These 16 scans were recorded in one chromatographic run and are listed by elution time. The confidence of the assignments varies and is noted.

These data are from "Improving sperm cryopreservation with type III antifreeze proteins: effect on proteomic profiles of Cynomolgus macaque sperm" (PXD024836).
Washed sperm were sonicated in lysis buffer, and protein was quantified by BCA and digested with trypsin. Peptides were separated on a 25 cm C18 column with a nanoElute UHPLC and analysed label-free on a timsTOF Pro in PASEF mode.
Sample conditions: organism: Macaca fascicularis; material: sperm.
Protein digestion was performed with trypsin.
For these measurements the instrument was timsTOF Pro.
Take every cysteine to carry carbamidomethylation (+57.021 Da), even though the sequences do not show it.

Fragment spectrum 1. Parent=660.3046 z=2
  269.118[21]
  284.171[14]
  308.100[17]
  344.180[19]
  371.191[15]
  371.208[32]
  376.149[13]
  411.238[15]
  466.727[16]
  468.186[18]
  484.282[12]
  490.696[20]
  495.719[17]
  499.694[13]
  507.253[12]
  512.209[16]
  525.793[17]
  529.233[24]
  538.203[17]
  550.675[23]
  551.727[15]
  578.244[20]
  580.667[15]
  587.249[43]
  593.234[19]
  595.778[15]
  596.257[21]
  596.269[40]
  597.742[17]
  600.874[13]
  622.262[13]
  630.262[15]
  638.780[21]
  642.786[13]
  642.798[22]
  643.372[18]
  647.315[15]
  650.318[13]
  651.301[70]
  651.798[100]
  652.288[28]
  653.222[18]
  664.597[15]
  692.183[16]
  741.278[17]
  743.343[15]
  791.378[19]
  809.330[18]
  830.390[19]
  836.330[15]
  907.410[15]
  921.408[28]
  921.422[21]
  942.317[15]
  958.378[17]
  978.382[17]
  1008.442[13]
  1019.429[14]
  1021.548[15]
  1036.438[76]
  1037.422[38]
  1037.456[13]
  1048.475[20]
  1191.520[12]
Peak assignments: 284.171 y2, 371.208 y3, 484.282 y4, 791.378 y6, 595.778 y9 2+, 529.233 b4, 836.330 b6, 1036.438 b8, 587.249 b9 2+, 269.118 b2-NH3, 512.209 b4-NH3, 1019.429 b8-NH3, 578.244 b9-H2O 2+, 1008.442 a8, 651.301 precursor-H2O 2+, 651.798 precursor-NH3 2+
Plausible peptides:
#1 ERNECFLSHK, 0.95
Formula: C55H86N18O18S | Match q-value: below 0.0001

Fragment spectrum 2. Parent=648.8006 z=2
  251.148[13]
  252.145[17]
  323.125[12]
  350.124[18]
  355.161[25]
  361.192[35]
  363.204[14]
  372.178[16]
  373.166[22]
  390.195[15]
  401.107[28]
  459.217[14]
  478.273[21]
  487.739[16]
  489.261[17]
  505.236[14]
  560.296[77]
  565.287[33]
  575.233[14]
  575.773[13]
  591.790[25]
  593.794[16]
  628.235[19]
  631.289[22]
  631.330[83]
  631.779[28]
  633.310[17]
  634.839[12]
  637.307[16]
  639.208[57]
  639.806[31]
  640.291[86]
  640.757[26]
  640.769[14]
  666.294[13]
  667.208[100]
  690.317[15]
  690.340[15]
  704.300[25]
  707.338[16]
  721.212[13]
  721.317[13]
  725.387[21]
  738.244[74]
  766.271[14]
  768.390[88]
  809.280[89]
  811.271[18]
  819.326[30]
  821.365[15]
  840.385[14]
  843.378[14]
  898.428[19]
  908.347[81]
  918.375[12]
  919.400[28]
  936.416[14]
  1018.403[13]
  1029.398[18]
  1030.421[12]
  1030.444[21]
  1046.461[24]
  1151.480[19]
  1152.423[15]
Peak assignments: 459.217 y4, 704.300 y7, 819.326 y8, 918.375 y9, 1046.461 y10, 251.148 b2, 478.273 b4, 707.338 b7, 361.192 b3-H2O, 633.310 b6-NH3, 690.317 b7-NH3, 821.365 b8-NH3, 639.806 precursor-H2O 2+, 640.291 precursor-NH3 2+
Plausible peptides:
#1 HLQVDGGMTNN[Ammonia-loss]K, 0.15
#2 HLQVDGGMTN[Ammonia-loss]NK, 0.15
These differ only in where the modification sits.

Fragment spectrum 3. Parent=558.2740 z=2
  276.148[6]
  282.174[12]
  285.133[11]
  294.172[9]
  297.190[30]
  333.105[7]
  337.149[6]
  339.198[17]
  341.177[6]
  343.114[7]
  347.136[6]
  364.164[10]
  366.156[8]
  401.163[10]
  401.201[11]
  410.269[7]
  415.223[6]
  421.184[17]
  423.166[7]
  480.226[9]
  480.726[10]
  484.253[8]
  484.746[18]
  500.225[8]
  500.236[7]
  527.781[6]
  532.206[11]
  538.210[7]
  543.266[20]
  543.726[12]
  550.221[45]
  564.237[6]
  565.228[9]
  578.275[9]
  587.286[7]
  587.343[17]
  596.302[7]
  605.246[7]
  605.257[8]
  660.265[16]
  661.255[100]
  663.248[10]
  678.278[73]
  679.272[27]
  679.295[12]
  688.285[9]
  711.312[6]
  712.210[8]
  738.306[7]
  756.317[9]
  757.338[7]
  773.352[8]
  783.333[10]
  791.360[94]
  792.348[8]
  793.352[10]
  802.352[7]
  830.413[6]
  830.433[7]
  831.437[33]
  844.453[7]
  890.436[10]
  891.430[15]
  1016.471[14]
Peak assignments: 364.164 y3, 421.184 y4, 550.221 y5, 678.278 y6, 791.360 y7, 890.436 y8, 480.226 y9 2+, 1016.471 y10, 347.136 y3-NH3, 532.206 y5-H2O, 660.265 y6-H2O, 661.255 y6-NH3, 773.352 y7-H2O, 500.236 y10-NH3 2+, 339.198 int GS[Dehydrated]VL, 480.726 y9 2+ isotope
Plausible peptides:
#1 VGS[Dehydrated]VLQEGCGK, 0.90
Formula: C46H78N14O16S | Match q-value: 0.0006

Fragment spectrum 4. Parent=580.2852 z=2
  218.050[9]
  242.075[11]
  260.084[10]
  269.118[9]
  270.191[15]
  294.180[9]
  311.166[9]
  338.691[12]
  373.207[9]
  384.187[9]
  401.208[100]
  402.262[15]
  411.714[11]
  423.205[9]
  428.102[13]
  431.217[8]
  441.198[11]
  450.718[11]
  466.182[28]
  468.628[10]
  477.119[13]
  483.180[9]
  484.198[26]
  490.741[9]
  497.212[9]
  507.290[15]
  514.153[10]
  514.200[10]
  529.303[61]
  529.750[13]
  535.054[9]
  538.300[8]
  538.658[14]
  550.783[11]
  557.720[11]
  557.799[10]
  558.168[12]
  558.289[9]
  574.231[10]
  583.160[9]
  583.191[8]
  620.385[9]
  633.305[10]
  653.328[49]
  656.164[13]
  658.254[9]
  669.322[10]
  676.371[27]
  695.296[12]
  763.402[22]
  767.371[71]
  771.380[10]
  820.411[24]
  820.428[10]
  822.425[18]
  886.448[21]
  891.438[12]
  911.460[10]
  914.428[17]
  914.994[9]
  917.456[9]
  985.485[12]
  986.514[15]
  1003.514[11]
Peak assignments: 401.208 y3, 529.303 y4, 676.371 y5, 338.691 y5 2+, 763.402 y6, 820.428 y7, 484.198 b5, 384.187 y3-NH3, 466.182 b5-H2O, 242.075 int DGS-H2O, 260.084 int DGS
Plausible peptides:
#1 [Glu->pyro-Glu]-ELDGSFKPER, 0.70

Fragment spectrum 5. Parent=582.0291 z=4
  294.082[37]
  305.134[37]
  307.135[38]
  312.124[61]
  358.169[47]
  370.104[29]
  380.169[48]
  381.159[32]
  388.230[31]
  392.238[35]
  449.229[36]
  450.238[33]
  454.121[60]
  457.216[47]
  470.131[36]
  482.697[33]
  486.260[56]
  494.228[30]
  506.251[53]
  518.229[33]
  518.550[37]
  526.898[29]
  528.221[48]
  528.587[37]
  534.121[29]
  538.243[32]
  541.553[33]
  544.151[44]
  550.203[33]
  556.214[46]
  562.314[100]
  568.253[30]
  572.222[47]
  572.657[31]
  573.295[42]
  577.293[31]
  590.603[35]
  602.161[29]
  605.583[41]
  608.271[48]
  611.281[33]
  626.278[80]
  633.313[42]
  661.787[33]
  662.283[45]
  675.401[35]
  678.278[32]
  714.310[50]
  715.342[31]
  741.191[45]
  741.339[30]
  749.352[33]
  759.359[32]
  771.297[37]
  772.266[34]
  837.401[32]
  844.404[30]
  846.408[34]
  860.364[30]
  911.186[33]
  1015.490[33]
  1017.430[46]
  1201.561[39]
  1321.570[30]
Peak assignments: 449.229 y5, 562.314 y6, 675.401 y7, 450.238 y9 2+, 633.313 y12 2+, 312.124 b3, 626.278 b6, 494.228 b5-H2O, 608.271 b6-H2O, 305.134 b6-NH3 2+
Plausible peptides:
#1 SSHVTNVSFTHNDSHLISTGGK, 0.60

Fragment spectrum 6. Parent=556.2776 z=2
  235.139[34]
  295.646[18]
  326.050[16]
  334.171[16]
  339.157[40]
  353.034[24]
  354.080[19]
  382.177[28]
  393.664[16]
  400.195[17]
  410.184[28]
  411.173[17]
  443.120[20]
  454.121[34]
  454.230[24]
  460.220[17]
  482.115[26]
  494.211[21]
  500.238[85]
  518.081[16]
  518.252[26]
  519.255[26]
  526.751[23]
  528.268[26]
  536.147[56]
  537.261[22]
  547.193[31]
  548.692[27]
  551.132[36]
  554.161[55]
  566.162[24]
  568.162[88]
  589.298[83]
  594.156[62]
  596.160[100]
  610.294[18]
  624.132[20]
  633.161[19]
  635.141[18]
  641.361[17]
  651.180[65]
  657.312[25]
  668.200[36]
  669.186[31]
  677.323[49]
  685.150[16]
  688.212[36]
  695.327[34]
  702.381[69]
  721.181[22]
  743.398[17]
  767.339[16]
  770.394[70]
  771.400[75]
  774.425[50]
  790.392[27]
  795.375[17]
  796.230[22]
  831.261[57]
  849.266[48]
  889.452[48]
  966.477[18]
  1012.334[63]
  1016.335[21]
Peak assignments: 589.298 y6, 702.381 y7, 410.184 b4, 610.294 b6, 460.220 b10-H2O 2+
Plausible peptides:
#1 ASNHISAGAQR, 0.45

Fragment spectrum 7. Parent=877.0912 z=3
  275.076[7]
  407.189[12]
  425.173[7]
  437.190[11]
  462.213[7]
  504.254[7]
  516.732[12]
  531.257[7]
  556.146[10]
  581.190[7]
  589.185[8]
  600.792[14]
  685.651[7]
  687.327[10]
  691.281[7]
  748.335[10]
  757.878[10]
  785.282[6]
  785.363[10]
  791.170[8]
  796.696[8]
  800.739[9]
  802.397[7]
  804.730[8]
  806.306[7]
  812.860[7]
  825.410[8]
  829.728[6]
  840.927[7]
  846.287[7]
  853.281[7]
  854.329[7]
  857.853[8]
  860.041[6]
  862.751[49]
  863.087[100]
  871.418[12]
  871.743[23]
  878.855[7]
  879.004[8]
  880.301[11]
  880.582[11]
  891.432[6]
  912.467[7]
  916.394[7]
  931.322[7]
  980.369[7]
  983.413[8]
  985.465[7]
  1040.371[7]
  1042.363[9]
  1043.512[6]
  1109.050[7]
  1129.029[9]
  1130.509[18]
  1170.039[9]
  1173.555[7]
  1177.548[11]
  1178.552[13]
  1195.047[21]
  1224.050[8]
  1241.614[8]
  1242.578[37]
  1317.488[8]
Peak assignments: 504.254 y4, 985.465 y8, 912.467 y15 2+, 796.696 y19 3+, 531.257 b4, 691.281 b5, 806.306 b6, 891.432 b14 2+, 1177.548 b19 2+, 916.394 b7-H2O, 871.418 precursor-NH3 3+
Plausible peptides:
#1 LKECCDKPLLEK[Carbamyl]SHCIAEVEK, 0.15
#2 LKECCDK[Carbamyl]PLLEKSHCIAEVEK, 0.15
These differ only in where the modification sits.

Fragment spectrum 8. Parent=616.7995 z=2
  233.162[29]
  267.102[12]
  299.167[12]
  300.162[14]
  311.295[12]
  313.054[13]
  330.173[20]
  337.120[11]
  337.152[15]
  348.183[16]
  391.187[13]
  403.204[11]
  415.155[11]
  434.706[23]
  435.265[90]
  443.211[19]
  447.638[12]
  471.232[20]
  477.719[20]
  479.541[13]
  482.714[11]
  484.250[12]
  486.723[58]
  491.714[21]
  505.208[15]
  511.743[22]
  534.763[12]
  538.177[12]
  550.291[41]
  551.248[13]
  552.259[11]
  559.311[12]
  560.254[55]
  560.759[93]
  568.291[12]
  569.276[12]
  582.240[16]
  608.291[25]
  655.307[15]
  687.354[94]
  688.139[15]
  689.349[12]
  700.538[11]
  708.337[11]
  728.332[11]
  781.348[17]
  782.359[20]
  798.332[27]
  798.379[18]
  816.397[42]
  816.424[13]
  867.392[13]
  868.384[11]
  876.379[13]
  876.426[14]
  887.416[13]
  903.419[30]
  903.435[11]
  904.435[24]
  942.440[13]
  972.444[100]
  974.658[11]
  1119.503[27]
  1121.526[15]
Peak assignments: 435.265 y3, 550.291 y4, 687.354 y5, 816.397 y6, 443.211 y7 2+, 972.444 y8, 486.723 y8 2+, 1119.503 y9, 560.254 y9 2+, 348.183 b3, 798.332 b7, 798.379 y6-H2O, 867.392 y7-H2O, 868.384 y7-NH3, 434.706 y7-NH3 2+, 477.719 y8-H2O 2+, 551.248 y9-H2O 2+, 330.173 b3-H2O, 233.162 a2, 608.291 precursor-NH3 2+
Plausible peptides:
#1 IFSS[Dehydrated]EHDIFR, 0.40
#2 IFS[Dehydrated]SEHDIFR, 0.25
#3 IFSSE[Dehydrated]HDIFR, 0.25
These differ only in where the modification sits.

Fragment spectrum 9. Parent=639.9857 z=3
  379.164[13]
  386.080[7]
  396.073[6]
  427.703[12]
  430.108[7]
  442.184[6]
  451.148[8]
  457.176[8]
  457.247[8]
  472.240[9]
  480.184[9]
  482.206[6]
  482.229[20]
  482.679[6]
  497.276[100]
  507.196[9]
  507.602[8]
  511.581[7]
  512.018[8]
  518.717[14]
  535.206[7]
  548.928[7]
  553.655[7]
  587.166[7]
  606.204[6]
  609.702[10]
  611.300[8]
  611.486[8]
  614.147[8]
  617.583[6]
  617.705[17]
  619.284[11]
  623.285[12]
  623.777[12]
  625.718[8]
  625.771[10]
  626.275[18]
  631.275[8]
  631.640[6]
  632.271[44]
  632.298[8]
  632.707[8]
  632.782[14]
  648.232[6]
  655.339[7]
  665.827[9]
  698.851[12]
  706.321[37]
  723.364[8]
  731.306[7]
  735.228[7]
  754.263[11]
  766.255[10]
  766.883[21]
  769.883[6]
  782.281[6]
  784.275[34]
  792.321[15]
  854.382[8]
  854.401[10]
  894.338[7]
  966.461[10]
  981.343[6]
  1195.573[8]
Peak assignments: 482.229 y4, 619.284 y5, 706.321 y6, 966.461 y8, 1195.573 y10, 766.883 y13 2+, 723.364 b7
Plausible peptides:
#1 SVAQHSLTQLFSHSYGR, 0.85
Formula: C84H128N26O26 | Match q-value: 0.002

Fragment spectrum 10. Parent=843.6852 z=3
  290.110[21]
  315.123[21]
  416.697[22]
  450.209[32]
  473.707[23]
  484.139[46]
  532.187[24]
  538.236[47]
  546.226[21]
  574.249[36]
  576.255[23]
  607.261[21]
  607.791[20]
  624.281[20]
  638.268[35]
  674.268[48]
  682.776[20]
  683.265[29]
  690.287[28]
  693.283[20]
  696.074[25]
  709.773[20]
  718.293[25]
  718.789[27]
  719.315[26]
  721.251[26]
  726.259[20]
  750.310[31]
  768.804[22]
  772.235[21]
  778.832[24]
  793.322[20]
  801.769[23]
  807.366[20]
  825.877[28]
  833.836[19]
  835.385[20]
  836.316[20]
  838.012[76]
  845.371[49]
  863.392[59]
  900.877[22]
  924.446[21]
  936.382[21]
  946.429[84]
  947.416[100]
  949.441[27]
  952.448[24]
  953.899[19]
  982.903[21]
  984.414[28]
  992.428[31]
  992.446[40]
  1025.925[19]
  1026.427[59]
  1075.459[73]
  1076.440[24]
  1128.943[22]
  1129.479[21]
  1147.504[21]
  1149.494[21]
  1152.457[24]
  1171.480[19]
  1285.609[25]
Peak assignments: -
Plausible peptides: none found

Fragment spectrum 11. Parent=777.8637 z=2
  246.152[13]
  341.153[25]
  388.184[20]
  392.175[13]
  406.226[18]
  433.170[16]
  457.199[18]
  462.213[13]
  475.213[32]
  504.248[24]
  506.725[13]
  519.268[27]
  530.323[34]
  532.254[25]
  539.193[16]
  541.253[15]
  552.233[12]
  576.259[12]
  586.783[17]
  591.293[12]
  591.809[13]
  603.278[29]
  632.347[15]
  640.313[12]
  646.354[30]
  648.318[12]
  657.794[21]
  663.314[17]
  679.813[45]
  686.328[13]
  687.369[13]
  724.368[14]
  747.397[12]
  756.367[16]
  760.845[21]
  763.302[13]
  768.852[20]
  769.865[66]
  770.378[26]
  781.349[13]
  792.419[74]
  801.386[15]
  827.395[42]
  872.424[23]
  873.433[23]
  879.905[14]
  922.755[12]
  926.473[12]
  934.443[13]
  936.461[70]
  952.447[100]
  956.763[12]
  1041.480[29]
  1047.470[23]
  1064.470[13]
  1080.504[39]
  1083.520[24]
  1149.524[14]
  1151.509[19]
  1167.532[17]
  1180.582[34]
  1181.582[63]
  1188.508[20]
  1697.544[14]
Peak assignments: 530.323 y4, 792.419 y6, 952.447 y7, 1080.504 y8, 1167.532 y9, 388.184 b3, 475.213 b4, 603.278 b5, 763.302 b6, 934.443 y7-H2O, 1149.524 y9-H2O, 457.199 b4-H2O, 768.852 precursor-H2O 2+
Plausible peptides:
#1 [Glu->pyro-Glu]-ELYSQCFDELIR, 0.40

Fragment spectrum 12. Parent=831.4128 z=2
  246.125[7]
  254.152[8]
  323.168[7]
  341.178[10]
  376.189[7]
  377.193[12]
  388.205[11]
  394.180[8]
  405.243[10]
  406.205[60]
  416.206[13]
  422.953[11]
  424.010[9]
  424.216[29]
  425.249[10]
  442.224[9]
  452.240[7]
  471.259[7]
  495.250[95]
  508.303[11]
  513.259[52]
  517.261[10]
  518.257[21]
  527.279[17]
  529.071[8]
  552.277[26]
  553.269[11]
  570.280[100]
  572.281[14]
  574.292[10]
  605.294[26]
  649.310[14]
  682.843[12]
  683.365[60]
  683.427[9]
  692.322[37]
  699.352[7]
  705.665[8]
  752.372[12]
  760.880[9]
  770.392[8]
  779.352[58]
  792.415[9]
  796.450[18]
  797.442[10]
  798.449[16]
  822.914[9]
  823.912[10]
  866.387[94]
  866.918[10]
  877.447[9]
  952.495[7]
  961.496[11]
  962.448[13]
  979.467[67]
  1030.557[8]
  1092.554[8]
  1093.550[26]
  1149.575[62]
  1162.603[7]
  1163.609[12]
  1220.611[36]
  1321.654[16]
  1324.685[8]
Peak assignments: 376.189 y3, 518.257 y5, 605.294 y6, 692.322 y7, 779.352 y8, 866.387 y9, 979.467 y10, 1092.554 y11, 1149.575 y12, 1220.611 y13, 1321.654 y14, 341.178 b3, 442.224 b4, 513.259 b5, 570.280 b6, 683.365 b7, 796.450 b8, 962.448 y10-NH3, 323.168 b3-H2O, 424.216 b4-H2O, 495.250 b5-H2O, 552.277 b6-H2O, 952.495 b10-H2O
Plausible peptides:
#1 [Carbamyl]-PLSTAGILSSSSAASNR, 0.90
Formula: C67H116N22O27 | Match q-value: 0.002

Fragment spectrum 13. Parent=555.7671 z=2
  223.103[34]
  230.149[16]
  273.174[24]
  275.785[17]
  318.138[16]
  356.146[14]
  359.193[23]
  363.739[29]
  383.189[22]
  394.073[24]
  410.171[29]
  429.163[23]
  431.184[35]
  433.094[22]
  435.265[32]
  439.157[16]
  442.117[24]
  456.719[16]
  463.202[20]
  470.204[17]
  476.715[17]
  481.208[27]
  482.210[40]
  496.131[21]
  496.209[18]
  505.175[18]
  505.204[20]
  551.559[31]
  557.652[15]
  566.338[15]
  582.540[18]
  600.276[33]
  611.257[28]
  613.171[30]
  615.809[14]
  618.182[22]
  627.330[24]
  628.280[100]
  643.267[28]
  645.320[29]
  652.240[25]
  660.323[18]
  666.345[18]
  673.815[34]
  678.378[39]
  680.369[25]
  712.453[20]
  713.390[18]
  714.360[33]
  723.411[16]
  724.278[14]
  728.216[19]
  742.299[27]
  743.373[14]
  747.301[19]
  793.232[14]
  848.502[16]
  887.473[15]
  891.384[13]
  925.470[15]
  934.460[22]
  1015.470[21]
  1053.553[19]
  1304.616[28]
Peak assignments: 925.470 y8, 410.171 b4, 481.208 b5, 628.280 b6, 463.202 b5-H2O, 611.257 b6-NH3
Plausible peptides:
#1 ANHSAFLFGF, 0.60

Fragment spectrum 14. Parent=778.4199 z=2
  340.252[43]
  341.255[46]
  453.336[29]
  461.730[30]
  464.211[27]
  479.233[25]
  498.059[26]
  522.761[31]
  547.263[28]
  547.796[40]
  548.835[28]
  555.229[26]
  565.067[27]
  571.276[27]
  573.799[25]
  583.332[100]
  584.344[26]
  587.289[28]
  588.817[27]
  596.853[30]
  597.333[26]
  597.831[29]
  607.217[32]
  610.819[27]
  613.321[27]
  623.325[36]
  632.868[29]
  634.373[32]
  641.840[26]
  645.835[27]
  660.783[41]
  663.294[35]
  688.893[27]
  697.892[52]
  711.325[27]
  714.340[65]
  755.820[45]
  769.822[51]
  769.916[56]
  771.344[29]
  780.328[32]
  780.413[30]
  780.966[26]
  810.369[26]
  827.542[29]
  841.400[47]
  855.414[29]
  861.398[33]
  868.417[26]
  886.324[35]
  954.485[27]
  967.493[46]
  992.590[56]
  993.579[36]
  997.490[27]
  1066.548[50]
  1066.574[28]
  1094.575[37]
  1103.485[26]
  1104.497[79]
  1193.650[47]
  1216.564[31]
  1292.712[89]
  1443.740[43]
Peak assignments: 714.340 y7, 861.398 y8, 1103.485 y10, 1216.564 y11, 340.252 b3, 453.336 b4, 1094.575 b9, 547.796 b9 2+, 1193.650 b10, 597.333 b10 2+, 1292.712 b11, 588.817 b10-NH3 2+, 769.916 precursor-NH3 2+, 597.831 b10 2+ isotope
Plausible peptides:
#1 LLLLNQFHDVVTGS, 0.90
Formula: C71H114N18O21 | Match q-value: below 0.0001

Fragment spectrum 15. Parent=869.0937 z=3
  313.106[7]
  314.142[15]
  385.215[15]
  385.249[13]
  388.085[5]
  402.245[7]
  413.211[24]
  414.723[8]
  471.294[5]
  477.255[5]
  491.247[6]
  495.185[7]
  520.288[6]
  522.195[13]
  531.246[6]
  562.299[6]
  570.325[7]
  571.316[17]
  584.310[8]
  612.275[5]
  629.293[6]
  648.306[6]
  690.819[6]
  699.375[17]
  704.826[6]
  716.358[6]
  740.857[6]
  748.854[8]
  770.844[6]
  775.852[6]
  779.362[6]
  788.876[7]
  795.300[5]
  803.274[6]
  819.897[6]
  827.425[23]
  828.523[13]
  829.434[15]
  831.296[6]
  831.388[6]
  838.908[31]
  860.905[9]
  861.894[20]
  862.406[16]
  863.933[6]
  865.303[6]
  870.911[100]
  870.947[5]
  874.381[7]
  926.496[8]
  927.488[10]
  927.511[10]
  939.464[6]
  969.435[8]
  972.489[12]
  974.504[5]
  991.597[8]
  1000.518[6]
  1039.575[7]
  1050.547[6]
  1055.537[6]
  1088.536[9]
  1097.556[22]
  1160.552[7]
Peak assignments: 716.358 y6, 413.211 b4, 972.489 b9, 863.933 b16 2+, 862.406 y7-NH3, 1088.536 y19-NH3 2+
Plausible peptides:
#1 SDPLMAMLLKLQEAANYIESPDR, 0.45

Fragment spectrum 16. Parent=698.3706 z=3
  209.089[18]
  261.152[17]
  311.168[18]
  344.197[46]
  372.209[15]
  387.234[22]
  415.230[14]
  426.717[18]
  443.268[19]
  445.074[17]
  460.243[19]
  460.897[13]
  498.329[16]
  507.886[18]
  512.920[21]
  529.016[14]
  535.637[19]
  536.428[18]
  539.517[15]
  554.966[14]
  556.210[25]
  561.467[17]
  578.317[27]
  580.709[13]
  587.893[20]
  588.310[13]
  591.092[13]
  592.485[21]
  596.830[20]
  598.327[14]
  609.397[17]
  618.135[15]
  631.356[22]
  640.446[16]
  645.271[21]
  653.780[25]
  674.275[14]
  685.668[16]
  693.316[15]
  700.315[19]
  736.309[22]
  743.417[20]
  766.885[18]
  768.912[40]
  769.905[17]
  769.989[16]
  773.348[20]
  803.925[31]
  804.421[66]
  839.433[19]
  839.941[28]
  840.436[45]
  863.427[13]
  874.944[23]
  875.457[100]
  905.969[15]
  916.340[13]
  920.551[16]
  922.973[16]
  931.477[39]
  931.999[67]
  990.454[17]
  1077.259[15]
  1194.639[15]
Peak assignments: 1194.639 y10, 768.912 y14 2+, 804.421 y15 2+, 839.941 y16 2+, 875.457 y17 2+, 931.999 y18 2+, 344.197 b3, 415.230 b4, 840.436 y16 2+ isotope
Plausible peptides:
#1 MVLAAAGGVEHQ[Deamidated]QLLDLAQK, 0.35
#2 MVLAAAGGVEHQQ[Deamidated]LLDLAQK, 0.25
#3 MVLAAAGGVEHQQLLDLAQ[Deamidated]K, 0.20
These differ only in where the modification sits.